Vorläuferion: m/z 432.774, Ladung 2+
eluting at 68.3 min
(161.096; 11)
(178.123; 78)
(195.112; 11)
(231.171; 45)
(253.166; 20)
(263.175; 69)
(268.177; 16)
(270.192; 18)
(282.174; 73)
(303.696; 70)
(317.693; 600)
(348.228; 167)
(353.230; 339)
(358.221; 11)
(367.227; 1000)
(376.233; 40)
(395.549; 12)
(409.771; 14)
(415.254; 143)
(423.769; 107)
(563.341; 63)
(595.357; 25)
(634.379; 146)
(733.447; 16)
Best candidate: IRVGHAVL, 0.99
Molecular formula: C39H69N13O9
Monoisotopic mass: 863.5341 Da
Intensity explained: 70%
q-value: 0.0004
From protein: Trafficking protein particle complex subunit 4 (TRAPPC4, Q9Y296)
Protein's organism: Homo sapiens
Interpreted peaks: 231.171 (y2), 253.166 (b2-NH3), 270.192 (b2), 282.174 (b5^2), 317.693 (b6^2), 358.221 (b7-H2O^2), 367.227 (b7^2), 376.233 (y7^2), 423.769 (parent-H2O^2), 563.341 (b5), 595.357 (y6), 634.379 (b6), 733.447 (b7)

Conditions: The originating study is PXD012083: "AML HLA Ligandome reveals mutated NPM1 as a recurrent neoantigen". Derived from Homo sapiens. The study profiles HLA class I and class II (HLA-DR) ligandomes of primary acute myeloid leukemia tumor samples and two AML cell lines to look for endogenous neoantigens from recurrent shared mutations such as NPM1. Thirteen patient PBMC samples were each measured three times with complementary acquisition methods on an Orbitrap Elite, and the cell lines were measured on a Fusion Lumos. Sample details: material: peripheral blood mononuclear cells; clinical group: acute myeloid leukemia; extract: HLA-bound peptides (immunoprecipitation). Digestion enzyme: none used. Fragmentation type: CID.